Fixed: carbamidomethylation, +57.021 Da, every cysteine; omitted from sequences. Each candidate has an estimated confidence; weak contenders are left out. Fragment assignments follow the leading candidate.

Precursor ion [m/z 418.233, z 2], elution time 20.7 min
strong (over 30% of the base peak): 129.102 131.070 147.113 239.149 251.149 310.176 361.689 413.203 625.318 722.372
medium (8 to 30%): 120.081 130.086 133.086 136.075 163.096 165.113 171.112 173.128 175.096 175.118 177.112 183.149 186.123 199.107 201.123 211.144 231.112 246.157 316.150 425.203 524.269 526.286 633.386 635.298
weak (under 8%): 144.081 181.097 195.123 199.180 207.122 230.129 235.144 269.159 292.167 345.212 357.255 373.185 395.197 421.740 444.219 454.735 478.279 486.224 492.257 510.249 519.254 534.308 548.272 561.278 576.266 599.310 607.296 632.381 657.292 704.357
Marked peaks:
- 129.10: y1-H2O
- 130.09: y1-NH3
- 136.08: imm Y
- 147.11: y1
- 183.15: a2
- 211.14: b2
- 292.17: y2-H2O
- 310.18: y2
- 316.15: internal TVD
- 361.69: y6²⁺
- 413.20: internal PTVD
- 425.20: y3
- 524.27: y4
- 526.29: b5
- 576.27: internal PTVDY
- 625.32: y5
- 704.36: y6-H2O
- 722.37: y6
Top hit: LPTVDYK - very strong
PTMs: none | Monoisotopic mass: 834.4487 Da | Intensity explained: 50% | Cleavages seen: 6 of 6 | Protein match: Serine protease SPPA, chloroplastic (SPPA, Q9C9C0) | Measured neutral mass: 834.451 Da

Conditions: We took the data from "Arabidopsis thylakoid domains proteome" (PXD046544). Source species: Arabidopsis thaliana. Conditions of this sample: strain: Col-0; genotype: wild type; material: thylakoid stroma lamellae fraction. The peptides come from proteins digested with trypsin. The instrument was Q Exactive, and the fragmentation method was HCD.